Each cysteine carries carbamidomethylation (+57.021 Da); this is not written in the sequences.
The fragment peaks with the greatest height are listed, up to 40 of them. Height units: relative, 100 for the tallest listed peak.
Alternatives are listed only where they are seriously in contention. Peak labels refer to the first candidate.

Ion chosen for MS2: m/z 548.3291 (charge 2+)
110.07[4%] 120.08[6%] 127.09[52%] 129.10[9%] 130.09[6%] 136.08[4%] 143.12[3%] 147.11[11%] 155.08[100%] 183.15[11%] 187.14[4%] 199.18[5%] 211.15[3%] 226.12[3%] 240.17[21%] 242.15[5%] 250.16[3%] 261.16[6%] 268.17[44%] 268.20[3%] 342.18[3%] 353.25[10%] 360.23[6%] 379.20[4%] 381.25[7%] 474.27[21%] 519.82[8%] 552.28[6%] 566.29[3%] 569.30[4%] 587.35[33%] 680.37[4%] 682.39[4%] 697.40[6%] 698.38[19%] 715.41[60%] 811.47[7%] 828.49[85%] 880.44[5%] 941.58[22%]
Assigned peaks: 155.08 -> b2, 828.49 -> y7, 715.41 -> y6, 127.09 -> a2, 268.17 -> b3, 587.35 -> y5, 941.58 -> y8, 240.17 -> a3, 474.27 -> y4, 698.38 -> y6-NH3, 183.15 -> internal PI-CO, 147.11 -> y1, 353.25 -> a4, 129.10 -> y1-H2O, 519.82 -> y9 2+, 381.25 -> b4, 811.47 -> y7-NH3, 360.23 -> y3, 130.09 -> y1-NH3, 242.15 -> internal LQ, 211.15 -> internal PI, 342.18 -> internal LNN, 250.16 -> b3-H2O
Top candidate: GPILQLNNVK
Posterior probability: 99%
Modifications: none | Chemical formula: C49H86N14O14 | Calculated monoisotopic mass: 1094.6448 Da | Precursor error: -1.0 ppm | Cleavages seen: 8 of 9 | Source protein: Cell surface glycoprotein MUC18 (Mcam, Q9EPF2) | Species: Rattus norvegicus | Measured neutral mass: 1094.644 Da

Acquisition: The sample was taken from Rattus norvegicus. Experimental condition: material: decellularized polycaprolactone fiber reinforced biotube. Peptides were produced with trypsin as the protease. Spectra from Orbitrap Fusion, fragmentation method HCD.